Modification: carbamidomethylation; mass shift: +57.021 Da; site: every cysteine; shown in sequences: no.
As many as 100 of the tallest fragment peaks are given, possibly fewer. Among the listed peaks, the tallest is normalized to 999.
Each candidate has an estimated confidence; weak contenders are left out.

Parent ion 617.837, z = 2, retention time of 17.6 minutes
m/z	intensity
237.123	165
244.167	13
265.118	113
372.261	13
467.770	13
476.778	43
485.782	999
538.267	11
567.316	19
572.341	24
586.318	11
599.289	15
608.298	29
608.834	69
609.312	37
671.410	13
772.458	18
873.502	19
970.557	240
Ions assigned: y2 +PK at 244.167, y3 +K at 372.261, y5 +AE at 572.341, y6 +V at 671.410, y7 +T at 772.458, y8 +T at 873.502, y9 +P at 970.557, y9^2 at 485.782, y10^2 +Y at 567.316, b2 +TY at 265.118, y9-H2O^2 at 476.778, a2 at 237.123, p-H2O^2 at 608.834
Top hit: TYPTTVAEKPK (99%)
PTMs: none
Chemical formula: C56H91N13O18
Calculated mass: 1233.6605 Da
Observed mass: 1233.659 Da

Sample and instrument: Sample conditions: run type: standard. Fragmentation | HCD. The peptides are synthetic standards.